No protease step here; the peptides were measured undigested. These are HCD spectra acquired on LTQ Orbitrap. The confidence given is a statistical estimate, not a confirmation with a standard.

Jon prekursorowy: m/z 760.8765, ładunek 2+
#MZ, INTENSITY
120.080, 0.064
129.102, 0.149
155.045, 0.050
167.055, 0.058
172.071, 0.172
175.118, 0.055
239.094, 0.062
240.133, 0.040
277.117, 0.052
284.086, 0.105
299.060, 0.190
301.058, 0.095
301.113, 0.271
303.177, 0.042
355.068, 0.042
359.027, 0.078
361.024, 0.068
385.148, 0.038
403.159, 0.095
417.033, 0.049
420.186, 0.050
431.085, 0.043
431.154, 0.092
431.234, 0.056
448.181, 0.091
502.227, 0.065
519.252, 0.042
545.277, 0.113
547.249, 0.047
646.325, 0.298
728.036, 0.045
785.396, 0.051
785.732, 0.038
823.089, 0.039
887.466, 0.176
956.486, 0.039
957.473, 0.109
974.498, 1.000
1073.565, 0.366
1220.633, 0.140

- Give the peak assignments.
  imm F 120.080, b2-17 155.045, b2 172.071, y1 175.118, int. EF 277.117, b3-17 284.086, b3 301.113, y2 303.177, a4 420.186, b4-17 431.154, y3 431.234, b4 448.181, a5 519.252, y4 545.277, b5 547.249, y5 646.325, y7 887.466, y8-18 956.486, y8-17 957.473, y8 974.498, y9 1073.565, y10 1220.633

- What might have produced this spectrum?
    GNEFVSQLTNQQR - very strong